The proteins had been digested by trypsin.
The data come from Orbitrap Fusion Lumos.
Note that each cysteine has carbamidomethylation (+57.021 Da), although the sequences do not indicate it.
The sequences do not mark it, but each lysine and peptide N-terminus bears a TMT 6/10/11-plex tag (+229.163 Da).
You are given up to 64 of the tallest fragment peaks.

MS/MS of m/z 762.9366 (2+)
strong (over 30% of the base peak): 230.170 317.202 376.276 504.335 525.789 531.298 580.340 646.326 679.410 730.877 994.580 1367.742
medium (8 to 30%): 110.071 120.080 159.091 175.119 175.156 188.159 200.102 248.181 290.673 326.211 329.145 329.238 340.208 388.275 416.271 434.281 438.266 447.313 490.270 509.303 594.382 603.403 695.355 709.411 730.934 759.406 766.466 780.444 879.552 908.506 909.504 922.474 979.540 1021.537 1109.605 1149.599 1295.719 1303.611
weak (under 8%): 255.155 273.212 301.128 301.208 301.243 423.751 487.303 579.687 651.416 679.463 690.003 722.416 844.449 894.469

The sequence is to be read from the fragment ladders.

The precursor is at m/z 762.9366, its charge is 2+, and its neutral mass is 1523.859 Da.

y series, C-terminal end first, starting from the mass of water plus a proton (19.018):
y1 376.276: +357.258 = K(+229.16)
y2 504.335: +128.059 = Q
y3 603.403: +99.068 = V
y4 766.466: +163.063 = Y
y5 879.552: +113.086 = L/I
y6 994.580: +115.028 = D
y7 1109.605: +115.025 = maybe D
The last y ion falls 415.26 short of MH+, which corresponds to a gap (could be W, or S + V, after taking off the terminal +229.16, in either order)

b ladder, read from the N-terminal end, beginning with a proton (1.007):
b1 317.202: +316.195 = S with the terminal +229.16
b2 416.271: +99.069 = V
b3 531.298: +115.027 = maybe D
b4 646.326: +115.028 = D
b5 759.406: +113.080 = L/I
b6 922.474: +163.068 = Y
b7 1021.537: +99.063 = V
b8 1149.599: +128.062 = Q
Beyond the last b ion, up to the whole peptide (MH+, less water): 357.26 = K(+229.16)

That gives SV(115.027 Da)DLYVQK; these steps do not settle the rest. I and L are not distinguished.

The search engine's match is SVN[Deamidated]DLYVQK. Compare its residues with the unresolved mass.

The gap of 115.027 is N[Deamidated], calculated 115.027.
Peptide mass: 1523.860 Da (calculated).

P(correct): 99%
Marked peaks:
230.170  intact tag
531.298  b3
376.276  y1
994.580  y6
646.326  b4
317.202  b1
504.335  y2
879.552  y5
1109.605  y7
416.271  b2
388.275  a2
603.403  y3
922.474  b6
766.466  y4
759.406  b5
1149.599  b8
1021.537  b7
487.303  y2-NH3